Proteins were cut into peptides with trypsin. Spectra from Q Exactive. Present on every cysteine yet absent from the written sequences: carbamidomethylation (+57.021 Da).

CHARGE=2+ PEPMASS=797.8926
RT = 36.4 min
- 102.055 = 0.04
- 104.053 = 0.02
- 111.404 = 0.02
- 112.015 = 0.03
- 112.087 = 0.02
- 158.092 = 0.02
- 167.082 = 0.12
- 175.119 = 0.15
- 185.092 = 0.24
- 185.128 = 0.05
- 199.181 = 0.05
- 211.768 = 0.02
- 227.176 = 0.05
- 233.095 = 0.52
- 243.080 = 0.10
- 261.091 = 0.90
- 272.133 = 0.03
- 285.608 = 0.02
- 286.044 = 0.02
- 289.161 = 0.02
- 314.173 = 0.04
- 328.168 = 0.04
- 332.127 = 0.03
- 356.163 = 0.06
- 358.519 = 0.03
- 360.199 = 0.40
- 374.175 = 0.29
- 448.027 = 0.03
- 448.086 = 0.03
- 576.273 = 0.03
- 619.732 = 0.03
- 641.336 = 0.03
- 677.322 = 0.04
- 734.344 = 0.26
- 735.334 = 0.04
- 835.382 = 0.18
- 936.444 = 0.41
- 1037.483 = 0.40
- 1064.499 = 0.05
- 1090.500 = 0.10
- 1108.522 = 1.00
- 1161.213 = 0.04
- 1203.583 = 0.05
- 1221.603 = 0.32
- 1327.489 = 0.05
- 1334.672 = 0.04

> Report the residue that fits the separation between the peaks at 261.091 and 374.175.
The spacing comes out at 113.084. That corresponds to leucine or isoleucine (L/I), residue mass 113.084.

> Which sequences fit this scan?
EMIIATTTGTTDANR, probability 99%

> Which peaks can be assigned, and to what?
y1: 175.119
y2: 289.161
y3: 360.199
y5: 576.273
y6: 677.322
y7: 734.344
y9: 936.444
y10: 1037.483
y11: 1108.522
y12: 1221.603
b2: 261.091
b3: 374.175
y1-NH3: 158.092
y2-NH3: 272.133
b2-H2O: 243.080
b3-H2O: 356.163
b6-H2O: 641.336
a1: 102.055
a2: 233.095
internal-IA: 185.128
internal-II-CO: 199.181
internal-II: 227.176
immonium M: 104.053
immonium R-NH3: 112.087

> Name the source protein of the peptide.
Glycine reductase complex protein GrdD (grdD, S5ZS10, Treponema pedis), residues 122 to 136.

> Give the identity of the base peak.
Ion: y11. m/z: 1108.522. Corresponds to the last 11 residues (ATTTGTTDANR), charge 1+.